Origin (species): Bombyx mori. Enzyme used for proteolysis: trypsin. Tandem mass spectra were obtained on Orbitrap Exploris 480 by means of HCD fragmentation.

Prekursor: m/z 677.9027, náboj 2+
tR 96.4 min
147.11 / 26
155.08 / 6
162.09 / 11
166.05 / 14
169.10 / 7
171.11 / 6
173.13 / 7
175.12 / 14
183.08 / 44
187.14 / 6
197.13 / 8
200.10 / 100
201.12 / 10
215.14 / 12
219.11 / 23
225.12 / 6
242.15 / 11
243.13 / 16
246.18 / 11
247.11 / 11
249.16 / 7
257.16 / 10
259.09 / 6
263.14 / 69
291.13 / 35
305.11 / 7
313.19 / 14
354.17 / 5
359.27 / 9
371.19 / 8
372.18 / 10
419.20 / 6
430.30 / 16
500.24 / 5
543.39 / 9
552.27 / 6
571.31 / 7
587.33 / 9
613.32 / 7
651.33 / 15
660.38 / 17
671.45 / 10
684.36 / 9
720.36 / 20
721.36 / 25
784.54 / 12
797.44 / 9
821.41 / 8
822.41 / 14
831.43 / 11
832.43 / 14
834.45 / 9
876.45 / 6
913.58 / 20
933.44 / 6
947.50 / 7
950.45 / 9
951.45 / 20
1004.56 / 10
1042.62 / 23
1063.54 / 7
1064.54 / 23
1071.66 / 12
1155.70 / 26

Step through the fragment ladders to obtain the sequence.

The precursor at m/z 677.9027, charge 2+, has a neutral mass of 1353.791 Da.

With water plus a proton (19.018) as the starting point, the y ladder from the C-terminus reads:
y1 147.11: +128.09 = K
y2 246.18: +99.07 = V
y3 359.27: +113.09 = L/I
y4 430.30: +71.03 = A
y5 543.39: +113.09 = L/I
y6 671.45: +128.06 = Q
y7 784.54: +113.09 = L/I
y8 913.58: +129.04 = E
y9 1042.62: +129.04 = E
y10 1155.70: +113.08 = L/I
From the end of the y ladder to the whole peptide (MH+): 199.10 = a mass that would fit A + Q

b ladder, starting at 1.007 for a proton, read from the N-terminus:
b2 200.10: +199.09 = a mass that would fit A + Q
b3 313.19: +113.09 = L/I
b(n) 684.36: +371.17 = an unassigned stretch

Together the steps give <199.09>LEELQLALVK, with each open stretch written as its mass. I and L are not distinguished.

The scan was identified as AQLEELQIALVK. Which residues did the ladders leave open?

199.09 Da is AQ, whose residues add up to 199.096.
Whole peptide: calculated 1353.787 Da, measured 1353.791.

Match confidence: secure, 99%
Ion assignments:
* 147.11 = y_1
* 183.08 = b_2-17
* 200.10 = b_2
* 246.18 = y_2
* 313.19 = b_3
* 354.17 = int(LEE-18)
* 359.27 = y_3
* 371.19 = int(QLE)
* 372.18 = int(LEE)
* 430.30 = y_4
* 500.24 = int(QLEE)
* 543.39 = y_5
* 671.45 = y_6
* 684.36 = b_6
* 784.54 = y_7
* 913.58 = y_8
* 1042.62 = y_9
* 1155.70 = y_10